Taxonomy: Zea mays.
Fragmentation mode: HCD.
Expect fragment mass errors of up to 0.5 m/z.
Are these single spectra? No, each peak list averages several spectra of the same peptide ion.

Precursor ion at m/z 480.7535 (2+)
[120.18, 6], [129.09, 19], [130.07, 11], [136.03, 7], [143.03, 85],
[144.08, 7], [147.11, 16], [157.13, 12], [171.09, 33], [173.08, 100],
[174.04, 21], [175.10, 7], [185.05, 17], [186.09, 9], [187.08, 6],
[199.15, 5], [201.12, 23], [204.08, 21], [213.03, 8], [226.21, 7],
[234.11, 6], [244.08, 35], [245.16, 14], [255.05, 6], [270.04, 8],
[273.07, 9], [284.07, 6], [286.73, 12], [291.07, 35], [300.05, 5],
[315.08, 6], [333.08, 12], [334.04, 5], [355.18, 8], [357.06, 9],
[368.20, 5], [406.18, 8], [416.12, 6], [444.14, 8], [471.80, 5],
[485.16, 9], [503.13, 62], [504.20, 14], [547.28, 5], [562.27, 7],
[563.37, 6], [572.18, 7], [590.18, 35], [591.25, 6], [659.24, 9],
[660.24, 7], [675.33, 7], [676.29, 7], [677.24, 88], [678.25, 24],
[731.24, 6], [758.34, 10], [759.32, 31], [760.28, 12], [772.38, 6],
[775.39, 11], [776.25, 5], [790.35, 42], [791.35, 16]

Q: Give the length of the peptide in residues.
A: Length: 10 residues.

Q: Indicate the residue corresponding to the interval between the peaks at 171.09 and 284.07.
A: The separation is 112.98, consistent with leucine or isoleucine (L/I) at residue mass 113.08.

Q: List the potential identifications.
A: GLLSSPDGSK, 99%

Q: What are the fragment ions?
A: [(677.24, "y7"), (143.03, "a2"), (503.13, "y5"), (790.35, "y8"), (291.07, "y3"), (590.18, "y6"), (171.09, "b2"), (678.25, "y7+i"), (129.09, "y1-H2O"), (147.11, "y1"), (791.35, "y8+i"), (504.20, "y5+i"), (286.73, "y6-H2O²⁺"), (659.24, "y7-H2O"), (485.16, "y5-H2O"), (273.07, "y3-H2O"), (406.18, "y4"), (572.18, "y6-H2O"), (591.25, "y6+i"), (772.38, "y8-H2O"), (234.11, "y2"), (284.07, "b3"), (471.80, "prec-H2O²⁺")]

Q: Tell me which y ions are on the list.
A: y1, y2, y3, y4, y5, y6, y7 and y8.